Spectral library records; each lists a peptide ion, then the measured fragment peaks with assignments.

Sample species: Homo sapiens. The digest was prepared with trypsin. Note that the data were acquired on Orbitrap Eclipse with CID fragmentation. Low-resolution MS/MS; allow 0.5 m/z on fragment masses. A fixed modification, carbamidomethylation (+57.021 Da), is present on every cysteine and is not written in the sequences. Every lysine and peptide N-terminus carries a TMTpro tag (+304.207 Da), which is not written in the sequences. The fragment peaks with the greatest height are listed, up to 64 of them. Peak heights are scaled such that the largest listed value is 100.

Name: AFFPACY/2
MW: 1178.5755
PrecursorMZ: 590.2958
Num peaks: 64
301.11 4
329.17 11
342.09 17 y2
367.44 4
376.28 5 b1
404.25 8
419.52 12
420.26 12
428.34 28
451.33 12
452.28 6
454.26 9
461.30 25
476.86 27
483.33 4
485.72 6
489.34 6
491.31 6
499.78 78
500.91 4
505.38 8 b2-H2O
510.19 75 y4
511.21 10 y4 isotope
517.36 5
519.33 4
520.44 4
523.25 8 b2
525.20 11
526.63 6
531.44 7
532.24 4
533.19 6
534.01 7
535.52 12
540.05 4
540.89 8
546.25 18
547.34 7
548.51 9
554.56 5
556.26 5
560.30 5
561.57 5
562.35 28
564.30 4
568.79 4
572.34 28
573.36 14
574.55 6
578.26 7
581.00 27
581.81 8
603.48 4
624.30 5
636.39 6
657.30 7 y5
659.43 11
669.47 6
670.41 100 b3
671.34 15 b3 isotope
776.62 4
838.53 43 b5
839.45 14 b5 isotope
998.57 5 b6
Assignment confidence: highly likely, 95%